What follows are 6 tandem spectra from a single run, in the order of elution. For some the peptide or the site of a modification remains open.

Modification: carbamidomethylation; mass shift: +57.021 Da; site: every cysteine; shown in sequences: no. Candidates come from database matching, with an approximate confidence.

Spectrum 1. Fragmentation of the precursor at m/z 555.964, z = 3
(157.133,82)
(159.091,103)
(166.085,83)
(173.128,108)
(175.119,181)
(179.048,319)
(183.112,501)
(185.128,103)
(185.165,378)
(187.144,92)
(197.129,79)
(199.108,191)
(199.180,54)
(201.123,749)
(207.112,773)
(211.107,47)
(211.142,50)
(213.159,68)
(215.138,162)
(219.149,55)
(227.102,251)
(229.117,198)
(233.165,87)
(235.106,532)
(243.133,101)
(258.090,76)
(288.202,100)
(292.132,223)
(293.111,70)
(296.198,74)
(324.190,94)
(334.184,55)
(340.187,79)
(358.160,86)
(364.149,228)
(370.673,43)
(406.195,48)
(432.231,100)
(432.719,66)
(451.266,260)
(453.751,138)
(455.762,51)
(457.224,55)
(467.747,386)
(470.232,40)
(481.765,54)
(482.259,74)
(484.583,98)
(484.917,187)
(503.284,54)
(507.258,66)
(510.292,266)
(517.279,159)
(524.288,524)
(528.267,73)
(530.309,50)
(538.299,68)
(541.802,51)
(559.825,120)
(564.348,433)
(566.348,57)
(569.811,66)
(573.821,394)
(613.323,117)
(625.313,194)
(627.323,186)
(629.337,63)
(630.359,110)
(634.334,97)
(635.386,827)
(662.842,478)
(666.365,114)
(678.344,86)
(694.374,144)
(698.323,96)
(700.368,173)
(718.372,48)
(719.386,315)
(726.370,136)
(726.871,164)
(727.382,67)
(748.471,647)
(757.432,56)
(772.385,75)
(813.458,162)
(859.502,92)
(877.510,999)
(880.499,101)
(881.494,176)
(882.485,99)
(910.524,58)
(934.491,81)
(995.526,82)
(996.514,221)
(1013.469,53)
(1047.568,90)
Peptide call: EVLADRPLFPHVLC
Match probability: 0.99
Share of listed intensity explained: 18%
Cleavages seen: 9 of 13
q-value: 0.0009
Order not fixed by the main ion series: E1-V2, R6-L8, H11-V12
Fragment matches:
| m/z | ion |
|---|---|
| 179.05 | y1 |
| 201.12 | a2 |
| 211.11 | b2-18 |
| 229.12 | b2 |
| 292.13 | y2 |
| 324.19 | b3-18 |
| 528.27 | b5 |
| 569.81 | b10^2+ |
| 625.31 | y5 |
| 627.32 | y10^2+ |
| 629.34 | b11-18^2+ |
| 662.84 | y11^2+ |
| 719.39 | y12^2+ |
| 772.39 | y6 |

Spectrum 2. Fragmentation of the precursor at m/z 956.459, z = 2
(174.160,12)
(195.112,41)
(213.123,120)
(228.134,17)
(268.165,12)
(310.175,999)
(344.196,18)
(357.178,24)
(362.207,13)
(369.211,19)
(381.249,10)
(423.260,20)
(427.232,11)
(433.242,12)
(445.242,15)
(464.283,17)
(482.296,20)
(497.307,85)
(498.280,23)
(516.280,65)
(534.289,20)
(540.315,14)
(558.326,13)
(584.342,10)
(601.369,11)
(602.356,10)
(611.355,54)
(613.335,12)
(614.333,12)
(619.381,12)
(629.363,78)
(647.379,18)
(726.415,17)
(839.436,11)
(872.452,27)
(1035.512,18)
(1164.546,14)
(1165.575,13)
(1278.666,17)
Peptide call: LNEMFIEYPYDPPGVK
Match probability: 0.90
Share of listed intensity explained: 10%
Cleavages seen: 6 of 15
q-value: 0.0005
Order not fixed by the main ion series: L1-N2, M4-I6, P9-D11, P12-K16
Fragment matches:
| m/z | ion |
|---|---|
| 228.13 | b2 |
| 357.18 | b3 |
| 497.31 | y5 |
| 872.45 | y8 |
| 1035.51 | y9 |
| 1164.55 | y10 |

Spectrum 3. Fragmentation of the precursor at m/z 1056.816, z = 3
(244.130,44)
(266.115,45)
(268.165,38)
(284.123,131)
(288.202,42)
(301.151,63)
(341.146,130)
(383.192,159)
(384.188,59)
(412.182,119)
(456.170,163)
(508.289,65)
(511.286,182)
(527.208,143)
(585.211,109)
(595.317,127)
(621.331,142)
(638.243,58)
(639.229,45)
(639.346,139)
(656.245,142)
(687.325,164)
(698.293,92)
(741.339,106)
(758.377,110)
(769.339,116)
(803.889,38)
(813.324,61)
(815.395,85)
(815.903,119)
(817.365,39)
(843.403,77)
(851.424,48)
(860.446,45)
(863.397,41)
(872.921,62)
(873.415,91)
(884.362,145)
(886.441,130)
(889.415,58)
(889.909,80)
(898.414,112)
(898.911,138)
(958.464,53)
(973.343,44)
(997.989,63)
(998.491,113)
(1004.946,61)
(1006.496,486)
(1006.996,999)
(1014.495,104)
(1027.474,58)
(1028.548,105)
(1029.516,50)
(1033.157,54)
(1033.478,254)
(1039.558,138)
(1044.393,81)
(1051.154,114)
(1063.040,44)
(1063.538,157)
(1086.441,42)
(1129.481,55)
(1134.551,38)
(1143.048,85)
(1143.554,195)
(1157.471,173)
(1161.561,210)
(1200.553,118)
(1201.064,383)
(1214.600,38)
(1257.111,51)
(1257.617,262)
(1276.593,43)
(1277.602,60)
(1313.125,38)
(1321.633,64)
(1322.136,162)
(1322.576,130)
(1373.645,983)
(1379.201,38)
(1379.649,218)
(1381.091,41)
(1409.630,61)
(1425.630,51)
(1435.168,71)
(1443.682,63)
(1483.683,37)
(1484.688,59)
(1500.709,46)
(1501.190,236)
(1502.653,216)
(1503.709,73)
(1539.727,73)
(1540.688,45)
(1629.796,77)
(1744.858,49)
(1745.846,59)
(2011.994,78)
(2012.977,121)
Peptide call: APDQDEIDCLPGLDKQPDFQQYSGYLR
Match probability: 0.99
Share of listed intensity explained: 70%
Cleavages seen: 20 of 26
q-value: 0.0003
Order not fixed by the main ion series: A1-P2, P11-L13, K15-Q16, G24-Y25, L26-R27
Fragment matches:
| m/z | ion |
|---|---|
| 244.13 | int DK |
| 266.12 | b3-18 |
| 268.17 | int LPG |
| 284.12 | b3 |
| 288.20 | y2 |
| 341.15 | int PDQ |
| 383.19 | int PGLD |
| 384.19 | a4 |
| 412.18 | b4 |
| 456.17 | int PDQD |
| 508.29 | y4 |
| 511.29 | int PGLDK |
| 527.21 | b5 |
| 585.21 | int PDQDE |
| 595.32 | y5 |
| 638.24 | b6-18 |
| 639.23 | b6-17 |
| 639.35 | int PGLDKQ |
| 656.25 | b6 |
| 687.33 | y11^2+ |
| 698.29 | int PDQDEI |
| 741.34 | a7 |
| 758.38 | y6 |
| 769.34 | b7 |
| 815.40 | y13^2+ |
| 815.90 | y13^2+ 13C |
| 872.92 | y14^2+ |
| 873.42 | y14^2+ 13C |
| 884.36 | b8 |
| 886.44 | y7 |
| 889.42 | b16-18^2+ |
| 889.91 | b16-17^2+ |
| 898.41 | b16^2+ |
| 898.91 | b16^2+ 13C |
| 997.99 | y17-17^2+ |
| 998.49 | y17-17^2+ 13C |
| 1006.50 | y17^2+ |
| 1007.00 | y17^2+ 13C |
| 1014.50 | y8 |
| 1044.39 | b9 |
| 1051.15 | prec-17^3+ |
| 1063.04 | y18^2+ |
| 1129.48 | a10 |
| 1134.55 | y19-17^2+ |
| 1143.05 | y19^2+ |
| 1143.55 | y9-18 |
| 1157.47 | b10 |
| 1161.56 | y9 |
| 1200.55 | y20^2+ |
| 1257.11 | y21^2+ |
| 1276.59 | y10 |
| 1277.60 | y10 13C |
| 1313.13 | y22-17^2+ |
| 1321.63 | y22^2+ |
| 1322.14 | y22^2+ 13C |
| 1322.58 | b23-17^2+ |
| 1373.65 | y11 |
| 1483.68 | y12-18 |
| 1484.69 | y12-17 |
| 1500.71 | y25^2+ |
| 1540.69 | y26-17^2+ |
| 1629.80 | y13 |
| 1744.86 | y14 |
| 2011.99 | y17 |

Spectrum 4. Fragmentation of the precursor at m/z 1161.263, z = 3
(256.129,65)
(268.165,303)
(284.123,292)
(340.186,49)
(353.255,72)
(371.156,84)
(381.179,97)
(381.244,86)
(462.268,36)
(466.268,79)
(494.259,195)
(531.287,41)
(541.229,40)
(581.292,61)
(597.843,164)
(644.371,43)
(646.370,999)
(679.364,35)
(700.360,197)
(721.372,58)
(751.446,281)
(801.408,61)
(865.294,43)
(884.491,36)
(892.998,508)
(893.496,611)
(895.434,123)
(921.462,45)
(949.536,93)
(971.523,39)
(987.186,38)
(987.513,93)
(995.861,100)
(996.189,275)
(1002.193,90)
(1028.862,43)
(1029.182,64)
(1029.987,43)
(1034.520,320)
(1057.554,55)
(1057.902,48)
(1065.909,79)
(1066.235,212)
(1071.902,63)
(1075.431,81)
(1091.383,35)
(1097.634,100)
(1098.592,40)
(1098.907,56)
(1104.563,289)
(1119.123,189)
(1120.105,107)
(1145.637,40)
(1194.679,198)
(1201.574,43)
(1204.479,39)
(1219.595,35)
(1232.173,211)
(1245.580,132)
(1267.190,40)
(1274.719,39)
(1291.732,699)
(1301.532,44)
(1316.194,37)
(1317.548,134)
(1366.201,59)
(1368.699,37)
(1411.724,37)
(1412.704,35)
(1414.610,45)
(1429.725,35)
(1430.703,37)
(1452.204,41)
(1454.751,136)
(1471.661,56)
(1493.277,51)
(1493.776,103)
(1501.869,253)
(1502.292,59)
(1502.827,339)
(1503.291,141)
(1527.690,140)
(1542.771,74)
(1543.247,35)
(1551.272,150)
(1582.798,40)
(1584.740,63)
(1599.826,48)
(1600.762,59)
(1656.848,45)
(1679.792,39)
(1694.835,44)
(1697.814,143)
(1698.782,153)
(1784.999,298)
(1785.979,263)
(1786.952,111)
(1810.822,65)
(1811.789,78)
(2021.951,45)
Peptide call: GIPLPTGDTS[+79.9663]PEPELLPGEPLPPPKEVINGNVK
Match probability: 0.85
Also possible: something unlisted (0.15)
Share of listed intensity explained: 57%
Cleavages seen: 14 of 32
Protein: Eukaryotic translation initiation factor 3 subunit G (Eif3g, G3H6E1)
Order not fixed by the main ion series: G1-I2, P5-D8, T9-S10, P11-E12, P13-L15, P17-E19, P20-L21, P24-V27, N29-K33
Fragment matches:
| m/z | ion |
|---|---|
| 256.13 | int PTG |
| 268.17 | b3 |
| 284.12 | int PGE |
| 340.19 | int PEL |
| 353.26 | a4 |
| 371.16 | int PTGD |
| 381.24 | b4 |
| 466.27 | int PLPTG |
| 494.26 | int PGEPL |
| 531.29 | y5 |
| 581.29 | int PLPTGD |
| 597.84 | y11^2+ |
| 644.37 | y6 |
| 646.37 | y12^2+ |
| 679.36 | int PEPELL |
| 751.45 | y14^2+ |
| 884.49 | y17-17^2+ |
| 893.00 | y17^2+ |
| 893.50 | y17^2+ 13C |
| 921.46 | b10-98 |
| 949.54 | y18^2+ |
| 1097.63 | y10 |
| 1104.56 | y31^3+ |
| 1119.12 | y21^2+ |
| 1194.68 | y11 |
| 1232.17 | y23^2+ |
| 1274.72 | y12-17 |
| 1291.73 | y12 |
| 1366.20 | y25^2+ |
| 1501.87 | y14 |
| 1502.29 | y29-98^2+ |
| 1542.77 | y29-17^2+ |
| 1551.27 | y29^2+ |
| 1599.83 | b16-98 |
| 1679.79 | b16-18 |
| 1697.81 | b16 |
| 1785.00 | y17 |

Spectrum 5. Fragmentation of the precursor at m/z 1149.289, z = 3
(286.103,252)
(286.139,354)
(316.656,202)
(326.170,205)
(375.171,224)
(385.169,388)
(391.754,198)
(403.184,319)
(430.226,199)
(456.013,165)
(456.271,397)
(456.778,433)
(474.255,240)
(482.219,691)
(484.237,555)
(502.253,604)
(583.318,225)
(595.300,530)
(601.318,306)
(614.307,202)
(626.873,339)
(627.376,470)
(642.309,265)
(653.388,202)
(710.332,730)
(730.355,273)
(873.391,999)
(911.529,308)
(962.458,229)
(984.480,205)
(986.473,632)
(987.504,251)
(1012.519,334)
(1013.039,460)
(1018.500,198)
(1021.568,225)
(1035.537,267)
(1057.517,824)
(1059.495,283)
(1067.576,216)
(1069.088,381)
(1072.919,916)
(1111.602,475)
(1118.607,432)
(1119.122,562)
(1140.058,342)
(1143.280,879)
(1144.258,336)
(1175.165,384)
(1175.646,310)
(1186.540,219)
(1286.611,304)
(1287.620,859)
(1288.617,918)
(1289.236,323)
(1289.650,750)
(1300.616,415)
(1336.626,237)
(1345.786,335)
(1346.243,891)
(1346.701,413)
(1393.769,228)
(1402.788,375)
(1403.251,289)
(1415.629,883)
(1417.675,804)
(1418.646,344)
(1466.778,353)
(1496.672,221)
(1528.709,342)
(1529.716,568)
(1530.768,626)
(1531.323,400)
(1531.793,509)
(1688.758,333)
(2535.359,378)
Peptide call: IDGVEQLN[+0.9840]NILVIGMTNRPDLIDEALLRPGR
Match probability: 0.30
Also possible: IDGVEQLNN[+0.9840]ILVIGMTNRPDLIDEALLRPGR (0.30); IDGVEQLNNILVIGMTNR[+0.9840]PDLIDEALLRPGR (0.15); IDGVEQLNNILVIGMTN[+0.9840]RPDLIDEALLRPGR (0.05); something unlisted (0.20)
Protein: Vesicle-fusing ATPase (NSF, P18708)
Fragment matches, taking the likeliest candidate:
| m/z | ion |
|---|---|
| 286.14 | b3 |
| 326.17 | int PDL |
| 391.75 | y7^2+ |
| 456.27 | y8^2+ |
| 626.87 | y11^2+ |
| 627.38 | y11^2+ 13C |
| 642.31 | b6 |
| 911.53 | y8 |
| 984.48 | b9 |
| 1012.52 | y18^2+ |
| 1069.09 | y19^2+ |
| 1118.61 | y20^2+ |
| 1143.28 | prec-18^3+ |
| 1175.17 | y21^2+ |
| 1346.24 | y24^2+ |
| 1393.77 | y25-18^2+ |
| 1402.79 | y25^2+ |
| 1466.78 | y26^2+ |
| 1531.32 | y27^2+ |
| 2535.36 | b23 |

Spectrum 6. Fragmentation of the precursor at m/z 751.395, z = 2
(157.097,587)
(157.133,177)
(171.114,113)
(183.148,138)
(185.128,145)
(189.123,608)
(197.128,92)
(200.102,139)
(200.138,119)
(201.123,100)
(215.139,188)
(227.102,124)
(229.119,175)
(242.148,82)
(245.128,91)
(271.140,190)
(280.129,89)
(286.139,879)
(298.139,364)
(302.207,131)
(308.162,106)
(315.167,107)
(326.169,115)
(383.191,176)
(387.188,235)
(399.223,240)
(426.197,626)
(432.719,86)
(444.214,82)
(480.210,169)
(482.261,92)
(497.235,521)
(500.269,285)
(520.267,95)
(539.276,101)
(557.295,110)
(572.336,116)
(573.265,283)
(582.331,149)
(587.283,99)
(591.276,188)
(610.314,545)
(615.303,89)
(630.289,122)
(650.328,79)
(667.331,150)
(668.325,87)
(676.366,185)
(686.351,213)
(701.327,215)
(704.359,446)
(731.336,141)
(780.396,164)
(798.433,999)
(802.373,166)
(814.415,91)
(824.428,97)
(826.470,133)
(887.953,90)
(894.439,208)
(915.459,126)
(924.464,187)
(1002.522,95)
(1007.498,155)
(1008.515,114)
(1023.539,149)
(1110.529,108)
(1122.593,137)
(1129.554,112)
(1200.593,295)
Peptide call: GVEITGFPEAQALGL
Match probability: 0.99
Share of listed intensity explained: 56%
Cleavages seen: 10 of 14
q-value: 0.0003
Order not fixed by the main ion series: G1-V2, P8-E9, A10-Q11, G14-L15
Fragment matches:
| m/z | ion |
|---|---|
| 157.10 | b2 |
| 171.11 | y2-18 |
| 189.12 | y2 |
| 242.15 | int ALG |
| 271.14 | int AQA |
| 280.13 | int PEA-18 |
| 286.14 | b3 |
| 298.14 | int PEA |
| 302.21 | y3 |
| 399.22 | b4 |
| 426.20 | int PEAQ |
| 482.26 | b5-18 |
| 497.24 | int PEAQA |
| 500.27 | b5 |
| 539.28 | b6-18 |
| 557.30 | b6 |
| 572.34 | y6 |
| 610.31 | int PEAQAL |
| 676.37 | a7 |
| 686.35 | b7-18 |
| 704.36 | b7 |
| 798.43 | y8 |
| 1002.52 | y10 |
| 1129.55 | b11 |
| 1200.59 | b12 |

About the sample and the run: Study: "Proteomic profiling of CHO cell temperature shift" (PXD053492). The sample under study is from Cricetulus griseus. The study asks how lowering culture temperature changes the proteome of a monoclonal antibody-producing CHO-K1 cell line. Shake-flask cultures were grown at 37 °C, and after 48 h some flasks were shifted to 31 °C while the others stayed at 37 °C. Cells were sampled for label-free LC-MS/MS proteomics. Conditions of this sample: strain: CHO-K1 (monoclonal antibody producing); material: cells; medium: SFM-II; treatment: temperature shift to 31 °C. Protease used: trypsin. Data were collected with HCD fragmentation on Orbitrap Eclipse.